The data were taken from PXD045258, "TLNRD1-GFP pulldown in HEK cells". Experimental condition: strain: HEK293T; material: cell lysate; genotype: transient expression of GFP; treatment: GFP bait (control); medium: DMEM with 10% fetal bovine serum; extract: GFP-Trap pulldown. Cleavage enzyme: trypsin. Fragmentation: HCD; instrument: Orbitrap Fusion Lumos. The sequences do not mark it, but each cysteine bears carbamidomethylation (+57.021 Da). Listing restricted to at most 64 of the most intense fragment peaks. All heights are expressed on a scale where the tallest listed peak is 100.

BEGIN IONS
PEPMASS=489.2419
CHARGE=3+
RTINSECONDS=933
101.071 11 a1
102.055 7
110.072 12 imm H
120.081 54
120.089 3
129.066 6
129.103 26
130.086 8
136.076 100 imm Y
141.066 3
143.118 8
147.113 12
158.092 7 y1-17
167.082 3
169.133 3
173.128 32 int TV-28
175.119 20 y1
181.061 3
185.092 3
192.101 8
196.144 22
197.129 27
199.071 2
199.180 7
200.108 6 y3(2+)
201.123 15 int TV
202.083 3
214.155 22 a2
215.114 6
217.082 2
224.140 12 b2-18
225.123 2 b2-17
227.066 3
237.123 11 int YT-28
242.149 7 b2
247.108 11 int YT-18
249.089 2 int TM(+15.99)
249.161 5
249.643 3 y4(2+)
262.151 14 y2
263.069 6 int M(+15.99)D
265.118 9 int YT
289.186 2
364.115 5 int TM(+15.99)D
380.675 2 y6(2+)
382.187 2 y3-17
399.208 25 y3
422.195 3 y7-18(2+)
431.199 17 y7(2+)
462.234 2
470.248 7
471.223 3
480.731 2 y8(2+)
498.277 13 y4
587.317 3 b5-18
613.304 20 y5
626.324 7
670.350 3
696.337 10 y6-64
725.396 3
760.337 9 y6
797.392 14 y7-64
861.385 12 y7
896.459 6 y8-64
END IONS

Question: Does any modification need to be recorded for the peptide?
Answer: Yes. Mods: oxidation on M7.

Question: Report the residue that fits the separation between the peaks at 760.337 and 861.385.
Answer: For a gap of 101.048, the match is threonine (T), with residue mass 101.048.

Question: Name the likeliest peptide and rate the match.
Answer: QLYTVTM(+15.99)DVHSR (very high, 99%)

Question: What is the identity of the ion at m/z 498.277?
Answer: The ion y4 accounts for m/z 498.277: the last 4 residues (VHSR), charge 1+.

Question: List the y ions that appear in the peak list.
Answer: y1, y2, y3, y4, y5, y6, y7 and y8.